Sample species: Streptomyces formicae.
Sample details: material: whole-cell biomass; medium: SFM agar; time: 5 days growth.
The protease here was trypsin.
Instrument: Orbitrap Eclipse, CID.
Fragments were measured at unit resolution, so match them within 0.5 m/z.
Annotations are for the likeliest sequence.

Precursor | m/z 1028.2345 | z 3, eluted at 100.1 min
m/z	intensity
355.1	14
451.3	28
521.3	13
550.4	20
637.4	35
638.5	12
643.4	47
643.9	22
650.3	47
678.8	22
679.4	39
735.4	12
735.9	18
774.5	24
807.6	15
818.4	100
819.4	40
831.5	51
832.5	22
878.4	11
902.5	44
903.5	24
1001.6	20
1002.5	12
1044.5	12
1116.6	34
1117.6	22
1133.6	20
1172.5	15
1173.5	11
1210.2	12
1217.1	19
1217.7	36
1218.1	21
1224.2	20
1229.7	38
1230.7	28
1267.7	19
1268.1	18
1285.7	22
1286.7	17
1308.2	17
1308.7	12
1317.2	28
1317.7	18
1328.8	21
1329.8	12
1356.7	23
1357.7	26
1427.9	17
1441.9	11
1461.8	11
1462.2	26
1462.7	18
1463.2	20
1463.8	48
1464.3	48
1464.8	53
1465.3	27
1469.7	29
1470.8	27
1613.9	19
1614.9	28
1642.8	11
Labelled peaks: {"451.3": "y1 +K[TMTpro]", "550.4": "y2 +V", "637.4": "y3 +S", "774.5": "y4 +H", "831.5": "y5 +G", "902.5": "y6 +A", "1001.6": "y7 +V", "1116.6": "y8 +D", "1229.7": "y9 +I", "1328.8": "y10 +V", "1441.9": "y11 +L", "1613.9": "y13 +GD", "807.6": "y13^2+", "1133.6": "y19^2+", "1217.7": "y21^2+ +PA", "521.3": "b2 +[TMTpro]-SE", "650.3": "b3 +E", "818.4": "b5 +PA", "1044.5": "b7 +PE", "1172.5": "b8 +Q", "1285.7": "b9 +L", "643.4": "b9^2+", "1356.7": "b10 +A", "1469.7": "b11 +I", "735.4": "b11^2+", "1308.2": "b23-NH3^2+ or b23-H2O^2+", "638.5": "y3 isotope", "819.4": "b5 isotope", "832.5": "y5 isotope", "903.5": "y6 isotope", "1002.5": "y7 isotope", "1117.6": "y8 isotope", "1173.5": "b8 isotope", "1230.7": "y9 isotope", "1286.7": "b9 isotope", "1329.8": "y10 isotope", "1470.8": "b11 isotope"}
Likeliest peptide: [TMTpro]-SEEPAPEQLAIGDLVIDVAGHSVK[TMTpro]
How sure: near certain
Calculated mass: 3081.6843 Da | Error: -0.9 ppm | Bond coverage: 19 of 23 | Protein: DNA-binding response regulator MtrA (KY5_3177c, A0A291Q9N9) | Organism: Streptomyces formicae | Order not fixed by the main ion series: S1-E2, P4-A5, P6-E7, G12-D13